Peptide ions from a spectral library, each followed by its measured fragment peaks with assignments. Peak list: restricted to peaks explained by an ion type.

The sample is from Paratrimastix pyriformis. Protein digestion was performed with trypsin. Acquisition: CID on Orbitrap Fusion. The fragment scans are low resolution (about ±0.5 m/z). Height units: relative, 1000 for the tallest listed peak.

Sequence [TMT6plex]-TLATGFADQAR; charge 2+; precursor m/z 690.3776
#1 331.26	137 b1
#2 356.12	96 y3-H2O
#3 374.24	639 y3
#4 444.30	246 b2
#5 489.22	57 y4
#6 515.34	233 b3
#7 616.35	179 b4
#8 673.44	284 b5
#9 681.44	719 precursor-H2O++
#10 764.30	123 y7
#11 820.51	122 b6
#12 865.31	258 y8
#13 891.41	157 b7
#14 936.41	302 y9
#15 1006.52	1000 b8
#16 1049.55	257 y10
#17 1134.59	118 b9
Certainty: almost certain

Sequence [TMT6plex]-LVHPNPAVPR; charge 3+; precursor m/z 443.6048
#1 270.27	93 y5++
#2 272.20	63 y2
#3 290.31	56 b3++
#4 343.32	89 b1
#5 375.87	987 y7++
#6 395.88	883 b5++
#7 414.36	81 a2
#8 437.86	112 precursor-H2O+++
#9 479.89	36 b7++
#10 529.27	43 b8++
#11 539.29	1000 y5
#12 540.26	192 y5 M+1
#13 551.36	74 a3
#14 579.33	982 b3
#15 580.37	131 b3 M+1
#16 653.42	55 y6
#17 750.36	30 y7
Certainty: almost certain